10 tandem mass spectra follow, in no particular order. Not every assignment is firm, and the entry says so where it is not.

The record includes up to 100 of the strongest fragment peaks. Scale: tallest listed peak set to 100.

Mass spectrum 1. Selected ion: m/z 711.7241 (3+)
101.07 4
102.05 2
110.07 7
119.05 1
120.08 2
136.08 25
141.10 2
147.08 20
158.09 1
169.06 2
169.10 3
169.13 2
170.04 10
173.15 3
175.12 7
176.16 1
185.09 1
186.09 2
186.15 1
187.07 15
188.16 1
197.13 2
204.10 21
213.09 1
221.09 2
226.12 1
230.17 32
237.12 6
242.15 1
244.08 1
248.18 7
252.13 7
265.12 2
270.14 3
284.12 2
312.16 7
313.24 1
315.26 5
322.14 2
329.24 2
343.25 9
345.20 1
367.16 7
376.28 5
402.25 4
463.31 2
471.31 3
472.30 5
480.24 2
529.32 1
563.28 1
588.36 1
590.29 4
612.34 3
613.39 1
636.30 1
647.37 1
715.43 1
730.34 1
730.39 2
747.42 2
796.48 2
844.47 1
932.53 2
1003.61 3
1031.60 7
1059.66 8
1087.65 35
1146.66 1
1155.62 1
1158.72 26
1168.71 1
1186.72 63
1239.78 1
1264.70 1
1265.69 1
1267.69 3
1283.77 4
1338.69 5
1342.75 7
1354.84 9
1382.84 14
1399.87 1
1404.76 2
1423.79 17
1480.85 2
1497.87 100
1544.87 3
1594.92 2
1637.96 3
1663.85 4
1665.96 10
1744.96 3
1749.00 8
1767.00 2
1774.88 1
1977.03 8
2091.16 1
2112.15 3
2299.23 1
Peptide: [TMT6plex]-IEGSNK[TMT6plex]VPVDPATYGQ
Match probability: 0.99
Mods: a TMT 6/10/11-plex tag on the N-terminus and a TMT 6/10/11-plex tag on K6
Monoisotopic mass: 2132.1519 Da
Bonds covered: 14 of 15
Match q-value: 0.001
Neutral mass: 2132.150 Da
Residues whose order the peaks leave open: S4-N5
Peak assignments:
  101.07 Imm-Q
  102.05 Imm-E
  136.08 Imm-Y
  141.10 int PA-CO
  147.08 y1
  169.10 int PA
  169.13 int VP-CO
  185.09 int DP-CO
  186.09 y2-H2O
  187.07 y2-NH3
  197.13 int VP
  204.10 y2
  213.09 int DP
  221.09 int YG
  230.17 cleaved tag
  237.12 int TY-CO
  252.13 int PAT-H2O
  265.12 int TY
  270.14 int PAT
  284.12 int DPA
  312.16 int PVD
  315.26 a1
  322.14 int TYG
  343.25 b1
  367.16 y3
  472.30 b2
  480.24 int PVDPA
  529.32 b3
  636.30 y6
  730.39 b5
  1059.66 a6
  1087.65 b6
  1158.72 a7
  1168.71 b7-H2O
  1186.72 b7
  1283.77 b8
  1354.84 a9
  1382.84 b9
  1480.85 b10-NH3
  1497.87 b10
  1594.92 b11
  1637.96 a12
  1665.96 b12
  1749.00 b13-H2O
  1767.00 b13

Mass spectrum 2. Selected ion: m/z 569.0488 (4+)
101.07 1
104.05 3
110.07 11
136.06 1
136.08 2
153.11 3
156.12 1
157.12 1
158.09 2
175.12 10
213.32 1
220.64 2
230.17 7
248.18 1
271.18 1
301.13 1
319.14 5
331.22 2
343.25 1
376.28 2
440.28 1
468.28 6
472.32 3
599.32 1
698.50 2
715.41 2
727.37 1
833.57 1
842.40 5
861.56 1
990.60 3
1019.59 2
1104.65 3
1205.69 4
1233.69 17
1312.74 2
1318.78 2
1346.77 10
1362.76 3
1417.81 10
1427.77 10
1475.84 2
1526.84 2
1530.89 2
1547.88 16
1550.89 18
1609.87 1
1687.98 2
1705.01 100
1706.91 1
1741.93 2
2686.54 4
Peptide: [TMT6plex]-THMQDLK[TMT6plex]DVTNNVHY
Match probability: 0.99
Mods: a TMT 6/10/11-plex tag on the N-terminus and a TMT 6/10/11-plex tag on K7
Monoisotopic mass: 2272.1676 Da
Bonds covered: 10 of 14
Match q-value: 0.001
Neutral mass: 2272.166 Da
Residues whose order the peaks leave open: L6-K7, T10-N11, N12-V13, H14-Y15
Peak assignments:
  101.07 Imm-Q
  104.05 Imm-M
  110.07 Imm-H
  136.08 Imm-Y
  230.17 cleaved tag
  301.13 y2-H2O
  319.14 y2
  331.22 b1
  440.28 a2
  468.28 b2
  599.32 b3
  727.37 b4
  842.40 b5
  1312.74 b7
  1427.77 b8
  1526.84 b9
  1609.87 b10-H2O
  1741.93 b11

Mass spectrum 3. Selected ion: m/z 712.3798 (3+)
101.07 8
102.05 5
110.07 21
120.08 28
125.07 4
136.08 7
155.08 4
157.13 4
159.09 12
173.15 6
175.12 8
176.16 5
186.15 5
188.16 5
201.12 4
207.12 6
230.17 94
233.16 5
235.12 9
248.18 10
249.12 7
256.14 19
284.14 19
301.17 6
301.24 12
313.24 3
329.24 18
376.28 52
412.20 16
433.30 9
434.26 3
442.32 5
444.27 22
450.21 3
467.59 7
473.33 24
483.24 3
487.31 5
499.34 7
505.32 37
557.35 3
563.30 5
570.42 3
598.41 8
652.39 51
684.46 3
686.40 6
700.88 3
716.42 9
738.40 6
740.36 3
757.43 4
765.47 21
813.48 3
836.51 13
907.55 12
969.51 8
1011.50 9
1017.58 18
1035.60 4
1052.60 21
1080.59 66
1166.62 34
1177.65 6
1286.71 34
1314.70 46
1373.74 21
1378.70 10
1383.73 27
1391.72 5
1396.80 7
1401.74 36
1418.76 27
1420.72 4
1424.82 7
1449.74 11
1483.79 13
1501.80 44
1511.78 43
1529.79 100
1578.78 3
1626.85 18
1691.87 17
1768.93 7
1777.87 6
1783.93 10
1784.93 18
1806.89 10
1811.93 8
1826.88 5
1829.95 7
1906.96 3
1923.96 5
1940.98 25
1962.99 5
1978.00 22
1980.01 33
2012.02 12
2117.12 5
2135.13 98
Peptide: [TMT6plex]-VDIEAPDVSLEGPEGK[TMT6plex] with a sodium ion in place of a proton (+21.982 Da) (unlocalised)
Match probability: 0.40
Could also be: anything else - 0.60
Neutral mass: 2134.118 Da
Peak assignments:
  102.05 Imm-E
  230.17 cleaved tag
  301.24 a1
  329.24 b1
  376.28 y1
  433.30 y2
  444.27 b2
  557.35 b3
  686.40 b4
  716.42 y5
  757.43 b5
  969.51 b7
  1166.62 y9
  1378.70 y11
  1449.74 y12
  1578.78 y13
  1691.87 y14
  1806.89 y15
  2135.13 precursor

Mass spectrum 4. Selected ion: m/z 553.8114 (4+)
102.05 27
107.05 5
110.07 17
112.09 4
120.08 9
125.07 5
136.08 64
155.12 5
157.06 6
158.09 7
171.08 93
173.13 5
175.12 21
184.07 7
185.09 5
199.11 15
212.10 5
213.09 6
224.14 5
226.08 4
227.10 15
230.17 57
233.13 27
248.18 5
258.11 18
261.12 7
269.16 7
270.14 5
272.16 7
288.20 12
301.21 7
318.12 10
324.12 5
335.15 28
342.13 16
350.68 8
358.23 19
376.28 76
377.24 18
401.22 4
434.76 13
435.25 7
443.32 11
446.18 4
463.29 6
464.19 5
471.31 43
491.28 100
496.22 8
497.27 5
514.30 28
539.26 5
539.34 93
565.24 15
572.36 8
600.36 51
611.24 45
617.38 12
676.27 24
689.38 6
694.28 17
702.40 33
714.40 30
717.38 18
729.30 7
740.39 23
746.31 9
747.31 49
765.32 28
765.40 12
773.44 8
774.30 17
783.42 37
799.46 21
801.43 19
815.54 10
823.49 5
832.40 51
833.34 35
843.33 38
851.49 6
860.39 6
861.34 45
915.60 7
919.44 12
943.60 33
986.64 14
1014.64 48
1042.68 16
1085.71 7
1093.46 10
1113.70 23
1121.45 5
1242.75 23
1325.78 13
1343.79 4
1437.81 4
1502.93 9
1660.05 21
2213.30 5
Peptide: [TMT6plex]-K[TMT6plex]VEQAVETEPEPELR
Match probability: 0.90
Mods: a TMT 6/10/11-plex tag on the N-terminus and a TMT 6/10/11-plex tag on K1
Monoisotopic mass: 2211.2153 Da
Bonds covered: 10 of 14
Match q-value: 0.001
Neutral mass: 2211.216 Da
Residues whose order the peaks leave open: K1-E3, P10-E11, P12-E13
Peak assignments:
  102.05 Imm-E
  112.09 Imm-R-NH3
  158.09 y1-NH3
  175.12 y1
  230.17 cleaved tag
  288.20 y2
  497.27 y4-NH3
  514.30 y4
  740.39 y6
  815.54 b3
  915.60 a4
  943.60 b4
  986.64 a5
  1014.64 b5
  1085.71 a6
  1113.70 b6
  1242.75 b7
  1325.78 b8-H2O
  1343.79 b8

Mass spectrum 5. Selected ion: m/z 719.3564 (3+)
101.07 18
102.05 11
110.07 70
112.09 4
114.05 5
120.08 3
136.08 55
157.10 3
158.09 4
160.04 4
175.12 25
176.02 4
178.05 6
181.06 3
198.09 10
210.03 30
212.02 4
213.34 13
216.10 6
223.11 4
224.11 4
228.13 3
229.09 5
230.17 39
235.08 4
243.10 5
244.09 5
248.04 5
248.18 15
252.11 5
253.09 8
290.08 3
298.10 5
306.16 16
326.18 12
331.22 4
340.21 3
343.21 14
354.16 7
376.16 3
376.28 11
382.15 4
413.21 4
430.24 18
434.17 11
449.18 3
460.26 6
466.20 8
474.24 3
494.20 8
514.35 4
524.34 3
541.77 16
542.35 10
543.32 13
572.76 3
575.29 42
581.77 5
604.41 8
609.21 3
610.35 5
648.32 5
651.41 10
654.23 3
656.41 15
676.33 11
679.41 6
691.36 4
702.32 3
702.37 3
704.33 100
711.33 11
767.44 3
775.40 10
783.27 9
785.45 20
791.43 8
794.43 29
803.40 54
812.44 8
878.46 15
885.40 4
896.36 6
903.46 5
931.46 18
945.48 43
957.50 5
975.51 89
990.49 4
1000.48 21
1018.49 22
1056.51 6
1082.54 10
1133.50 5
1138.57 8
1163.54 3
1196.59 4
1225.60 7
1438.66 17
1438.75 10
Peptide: [TMT6plex]-TEDEVQSYPSK[TMT6plex]HDY
Match probability: 0.99
Mods: a TMT 6/10/11-plex tag on the N-terminus and a TMT 6/10/11-plex tag on K11
Monoisotopic mass: 2155.0475 Da
Bonds covered: 11 of 13
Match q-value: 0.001
Neutral mass: 2155.047 Da
Residues whose order the peaks leave open: H12-Y14
Peak assignments:
  101.07 Imm-Q
  102.05 Imm-E
  110.07 Imm-H
  136.08 Imm-Y
  198.09 int QS-H2O
  216.10 int QS
  228.13 int VQ
  230.17 cleaved tag
  253.09 int HD
  331.22 b1
  434.17 y3
  460.26 b2
  524.34 int PSK[TMT6plex]-H2O
  542.35 int PSK[TMT6plex]
  575.29 b3
  610.35 int K[TMT6plex]HD
  676.33 a4
  679.41 int PSK[TMT6plex]H
  704.33 b4
  775.40 a5
  791.43 y4
  794.43 int PSK[TMT6plex]HD
  803.40 b5
  878.46 y5
  903.46 a6
  931.46 b6
  957.50 y6-H2O
  975.51 y6
  990.49 a7
  1000.48 b7-H2O
  1018.49 b7
  1138.57 y7
  1163.54 b8-H2O
  1225.60 y8

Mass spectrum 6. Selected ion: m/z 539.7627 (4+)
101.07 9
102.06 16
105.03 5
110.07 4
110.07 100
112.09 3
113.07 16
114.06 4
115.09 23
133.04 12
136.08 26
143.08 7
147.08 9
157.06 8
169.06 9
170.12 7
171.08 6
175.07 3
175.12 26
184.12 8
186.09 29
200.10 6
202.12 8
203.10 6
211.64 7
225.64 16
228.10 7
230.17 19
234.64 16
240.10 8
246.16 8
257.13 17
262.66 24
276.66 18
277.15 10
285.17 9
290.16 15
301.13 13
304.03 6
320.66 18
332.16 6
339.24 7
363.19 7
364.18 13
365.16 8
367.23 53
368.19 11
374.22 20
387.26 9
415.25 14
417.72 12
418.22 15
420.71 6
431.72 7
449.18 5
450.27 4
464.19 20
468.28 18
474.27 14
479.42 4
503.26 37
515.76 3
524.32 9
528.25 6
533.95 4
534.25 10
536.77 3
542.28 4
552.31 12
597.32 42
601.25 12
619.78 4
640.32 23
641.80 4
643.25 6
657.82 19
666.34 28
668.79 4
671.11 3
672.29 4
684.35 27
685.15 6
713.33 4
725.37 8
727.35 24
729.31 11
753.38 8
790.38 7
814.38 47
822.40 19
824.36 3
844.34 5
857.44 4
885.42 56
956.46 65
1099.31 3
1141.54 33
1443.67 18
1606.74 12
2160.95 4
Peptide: [TMT6plex]-HTESSSRGQ[Deamidated]AASSHEQAR
Match probability: 0.65
Could also be: [TMT6plex]-HTESSSRGQAASSHEQAR with an M+1 precursor - 0.25
Deamidation and a 13C precursor both add about 1 Da.
Neutral mass: 2155.022 Da
Peak assignments, assuming the first:
  101.07 Imm-Q
  102.06 Imm-E
  110.07 Imm-H
  112.09 Imm-R-NH3
  115.09 int AA-CO
  143.08 int AA
  147.08 int SS-CO
  157.06 int SS-H2O
  175.07 int SS
  175.12 y1
  184.12 b1 2+
  200.10 int QA
  225.64 b2-H2O 2+
  230.17 cleaved tag
  234.64 b2 2+
  246.16 y2
  290.16 b3-H2O 2+
  320.66 y5 2+
  339.24 a1
  364.18 y6 2+
  367.23 b1
  374.22 y3
  420.71 b6-H2O 2+
  450.27 b2-H2O
  468.28 b2
  503.26 y4
  534.25 y10-H2O 2+
  597.32 b3
  640.32 y5
  666.34 b4-H2O
  684.35 b4
  727.35 y6
  753.38 b5-H2O
  814.38 y7
  885.42 y8
  956.46 y9

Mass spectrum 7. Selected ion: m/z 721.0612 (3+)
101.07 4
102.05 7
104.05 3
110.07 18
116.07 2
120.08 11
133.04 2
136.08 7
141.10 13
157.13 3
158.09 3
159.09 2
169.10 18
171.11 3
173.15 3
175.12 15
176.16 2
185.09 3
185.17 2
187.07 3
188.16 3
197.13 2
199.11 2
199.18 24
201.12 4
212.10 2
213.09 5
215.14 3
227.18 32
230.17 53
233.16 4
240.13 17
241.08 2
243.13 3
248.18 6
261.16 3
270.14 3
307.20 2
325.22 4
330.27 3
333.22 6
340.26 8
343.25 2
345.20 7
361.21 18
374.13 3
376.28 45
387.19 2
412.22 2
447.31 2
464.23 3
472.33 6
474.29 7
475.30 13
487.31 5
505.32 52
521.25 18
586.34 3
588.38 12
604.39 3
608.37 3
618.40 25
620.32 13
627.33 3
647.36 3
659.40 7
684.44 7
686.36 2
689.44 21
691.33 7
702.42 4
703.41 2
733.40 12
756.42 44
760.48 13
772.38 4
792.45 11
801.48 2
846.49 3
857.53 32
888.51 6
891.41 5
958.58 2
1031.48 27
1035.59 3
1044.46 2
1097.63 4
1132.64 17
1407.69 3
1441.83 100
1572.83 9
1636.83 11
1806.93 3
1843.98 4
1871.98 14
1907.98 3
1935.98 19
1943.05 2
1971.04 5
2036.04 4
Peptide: LLLFSDGNSQGATPAAIEK[TMT6plex]
Match probability: 0.99
Mods: a TMT 6/10/11-plex tag on K19
Monoisotopic mass: 2160.1629 Da
Bonds covered: 9 of 18
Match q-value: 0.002
Neutral mass: 2160.162 Da
Residues whose order the peaks leave open: F4-A12
Peak assignments:
  101.07 Imm-Q
  102.05 Imm-E
  120.08 Imm-F
  199.18 a2
  227.18 b2
  230.17 cleaved tag
  240.13 int PAA
  270.14 int ATP
  340.26 b3
  374.13 int SDGN
  376.28 y1
  487.31 y2-H2O
  505.32 y2
  618.40 y3
  689.44 y4
  760.48 y5
  857.53 y6
  958.58 y7

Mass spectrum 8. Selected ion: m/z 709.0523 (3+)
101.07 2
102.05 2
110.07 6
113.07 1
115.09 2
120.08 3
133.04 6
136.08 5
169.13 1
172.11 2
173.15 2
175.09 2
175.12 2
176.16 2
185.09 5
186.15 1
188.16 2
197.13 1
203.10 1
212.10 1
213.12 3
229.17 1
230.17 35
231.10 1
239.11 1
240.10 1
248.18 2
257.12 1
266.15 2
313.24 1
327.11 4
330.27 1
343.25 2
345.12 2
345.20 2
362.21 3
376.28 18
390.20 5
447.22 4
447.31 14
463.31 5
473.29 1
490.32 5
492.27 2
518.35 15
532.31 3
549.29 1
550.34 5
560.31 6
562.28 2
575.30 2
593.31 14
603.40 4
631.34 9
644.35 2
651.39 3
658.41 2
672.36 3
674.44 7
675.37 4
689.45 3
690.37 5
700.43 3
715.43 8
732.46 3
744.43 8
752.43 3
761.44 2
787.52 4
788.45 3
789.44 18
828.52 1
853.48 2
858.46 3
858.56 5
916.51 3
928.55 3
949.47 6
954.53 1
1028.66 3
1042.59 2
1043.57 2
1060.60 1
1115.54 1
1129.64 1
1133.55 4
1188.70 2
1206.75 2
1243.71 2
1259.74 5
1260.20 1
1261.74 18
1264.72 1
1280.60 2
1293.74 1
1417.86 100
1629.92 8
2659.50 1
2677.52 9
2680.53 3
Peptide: [TMT6plex]-DFTPVC[Carbamidomethyl]TTELGRAAK[TMT6plex] with an M+1 precursor
Match probability: 0.90
Mods: a TMT 6/10/11-plex tag on the N-terminus, carbamidomethylation on C6 and a TMT 6/10/11-plex tag on K15
Monoisotopic mass: 2123.1451 Da
Bonds covered: 10 of 14
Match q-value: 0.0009
Neutral mass: 2124.135 Da (M+1 peak)
Residues whose order the peaks leave open: T7-E9, L10-R12
Peak assignments:
  102.05 Imm-E
  120.08 Imm-F
  133.04 Imm-C(cam)
  230.17 cleaved tag
  345.20 b1
  376.28 y1
  447.31 y2
  492.27 b2
  518.35 y3
  575.30 b3-H2O
  593.31 b3
  672.36 b4-H2O
  690.37 b4
  761.44 a5
  789.44 b5
  949.47 b6
  1133.55 b8-H2O
  1280.60 b9

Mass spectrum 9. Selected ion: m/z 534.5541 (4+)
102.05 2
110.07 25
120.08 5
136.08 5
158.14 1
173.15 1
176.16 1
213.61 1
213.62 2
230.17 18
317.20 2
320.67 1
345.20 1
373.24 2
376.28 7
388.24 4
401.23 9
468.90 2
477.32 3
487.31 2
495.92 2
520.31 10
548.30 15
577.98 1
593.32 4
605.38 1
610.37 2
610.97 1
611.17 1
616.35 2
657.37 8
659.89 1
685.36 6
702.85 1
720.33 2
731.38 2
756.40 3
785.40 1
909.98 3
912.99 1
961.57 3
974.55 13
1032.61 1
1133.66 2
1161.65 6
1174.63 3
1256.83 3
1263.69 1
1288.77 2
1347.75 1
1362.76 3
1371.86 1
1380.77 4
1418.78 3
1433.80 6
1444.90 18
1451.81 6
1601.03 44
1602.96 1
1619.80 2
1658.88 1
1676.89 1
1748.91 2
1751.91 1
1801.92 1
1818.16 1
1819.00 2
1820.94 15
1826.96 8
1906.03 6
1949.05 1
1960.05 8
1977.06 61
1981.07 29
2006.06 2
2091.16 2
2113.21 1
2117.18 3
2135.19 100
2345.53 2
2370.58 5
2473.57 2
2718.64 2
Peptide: no peptide assigned
Neutral mass: 2134.187 Da

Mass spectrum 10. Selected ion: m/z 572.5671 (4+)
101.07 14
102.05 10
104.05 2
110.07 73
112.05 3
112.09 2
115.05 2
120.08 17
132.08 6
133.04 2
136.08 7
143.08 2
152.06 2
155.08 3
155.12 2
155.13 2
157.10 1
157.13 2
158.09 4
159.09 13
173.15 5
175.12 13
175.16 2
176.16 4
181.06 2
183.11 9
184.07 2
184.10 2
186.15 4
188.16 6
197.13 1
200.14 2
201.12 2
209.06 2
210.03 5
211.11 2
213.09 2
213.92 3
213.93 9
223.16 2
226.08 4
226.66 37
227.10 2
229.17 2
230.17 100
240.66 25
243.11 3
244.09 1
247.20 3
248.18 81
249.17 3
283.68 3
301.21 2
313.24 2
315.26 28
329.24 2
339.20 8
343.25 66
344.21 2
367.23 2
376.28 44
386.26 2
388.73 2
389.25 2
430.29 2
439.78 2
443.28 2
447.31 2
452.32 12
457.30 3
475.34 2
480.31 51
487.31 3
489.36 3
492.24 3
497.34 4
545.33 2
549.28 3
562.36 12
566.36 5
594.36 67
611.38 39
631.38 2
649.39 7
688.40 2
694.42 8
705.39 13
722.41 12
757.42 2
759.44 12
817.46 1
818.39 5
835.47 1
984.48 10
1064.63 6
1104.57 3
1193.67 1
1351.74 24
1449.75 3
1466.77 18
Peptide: no confident match
Neutral mass: 2286.239 Da

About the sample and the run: Sample species: Homo sapiens. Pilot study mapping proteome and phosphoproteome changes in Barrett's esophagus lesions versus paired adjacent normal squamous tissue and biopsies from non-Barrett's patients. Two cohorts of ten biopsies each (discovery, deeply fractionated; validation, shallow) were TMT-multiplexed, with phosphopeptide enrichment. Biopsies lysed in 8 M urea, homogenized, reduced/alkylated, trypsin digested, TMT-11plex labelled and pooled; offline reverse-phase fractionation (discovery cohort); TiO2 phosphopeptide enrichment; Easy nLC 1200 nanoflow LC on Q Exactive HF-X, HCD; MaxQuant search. Digestion of the proteins employed trypsin. Which instrument? Q Exactive HF-X. Note that fragments of known charge are reported as if singly charged.